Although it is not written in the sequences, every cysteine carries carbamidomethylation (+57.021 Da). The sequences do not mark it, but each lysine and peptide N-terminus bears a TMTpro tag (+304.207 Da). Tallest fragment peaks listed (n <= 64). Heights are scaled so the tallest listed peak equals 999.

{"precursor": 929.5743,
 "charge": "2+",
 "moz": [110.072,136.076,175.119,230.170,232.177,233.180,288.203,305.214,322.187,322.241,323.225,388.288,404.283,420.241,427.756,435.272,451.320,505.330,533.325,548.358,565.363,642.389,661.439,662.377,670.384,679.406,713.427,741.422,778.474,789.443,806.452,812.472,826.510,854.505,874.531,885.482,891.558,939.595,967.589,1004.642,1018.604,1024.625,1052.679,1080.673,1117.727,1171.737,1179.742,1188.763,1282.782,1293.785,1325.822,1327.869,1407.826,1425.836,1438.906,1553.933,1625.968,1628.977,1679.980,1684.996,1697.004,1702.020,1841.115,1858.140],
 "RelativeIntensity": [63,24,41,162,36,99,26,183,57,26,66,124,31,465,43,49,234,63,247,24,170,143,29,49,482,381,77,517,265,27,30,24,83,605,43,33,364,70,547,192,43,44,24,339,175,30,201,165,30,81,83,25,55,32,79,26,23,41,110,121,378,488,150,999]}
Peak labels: 451.320 is y1, 565.363 is y2, 679.406 is y3, 778.474 is y4, 891.558 is y5, 1004.642 is y6, 1117.727 is y7, 1188.763 is y8, 1325.822 is y9, 1438.906 is y10, 420.241 is b1, 533.325 is b2, 670.384 is b3, 741.422 is b4, 854.505 is b5, 427.756 is b5^2, 967.589 is b6, 1080.673 is b7, 1179.742 is b8, 1293.785 is b9, 1407.826 is b10, 662.377 is y3-17, 874.531 is y5-17, 1171.737 is y8-17, 505.330 is a2, 642.389 is a3, 713.427 is a4, 826.510 is a5, 939.595 is a6, 1052.679 is a7, 1858.140 is p, 322.187 is internal-LHA, 435.272 is internal-LHAL, 110.072 is imm. H, 305.214 is whole tag
Proposed peptide: DLHALILVNNK
Probability correct: 0.99
Other candidates: n/a
Formula: C72[13C]14H146N18[15N]4O22
Precursor error: +0.4 ppm
Bond coverage: 10 of 10
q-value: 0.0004
Organism: Python bivittatus

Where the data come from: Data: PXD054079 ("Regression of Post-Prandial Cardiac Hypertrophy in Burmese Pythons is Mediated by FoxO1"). Organism: Python bivittatus. Protease: trypsin. The measurements were made on Q Exactive HF-X. The peak lists were processed by MaxQuant, which moves fragments of known charge to their 1+ m/z.